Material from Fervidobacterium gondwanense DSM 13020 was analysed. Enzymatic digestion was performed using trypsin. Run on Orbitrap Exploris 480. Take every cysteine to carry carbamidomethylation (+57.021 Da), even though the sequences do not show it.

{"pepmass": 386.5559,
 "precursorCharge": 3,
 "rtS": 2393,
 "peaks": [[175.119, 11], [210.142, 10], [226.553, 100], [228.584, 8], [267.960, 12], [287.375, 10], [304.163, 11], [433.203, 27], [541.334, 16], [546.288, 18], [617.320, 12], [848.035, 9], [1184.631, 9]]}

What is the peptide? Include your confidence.
KGIELALEER 99%

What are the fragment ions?
175.12 → y_1
304.16 → y_2
433.20 → y_3
541.33 → b_5
546.29 → y_4
617.32 → y_5

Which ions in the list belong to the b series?
b5.

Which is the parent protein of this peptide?
Amino acid/amide ABC transporter substrate-binding protein, HAAT family (SAMN02745226_01630, A0A1M7T6Y7), residues 44 to 53.

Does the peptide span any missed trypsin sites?
Cleavage did not occur after K1; the total is 1.

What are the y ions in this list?
y1, y2, y3, y4 and y5.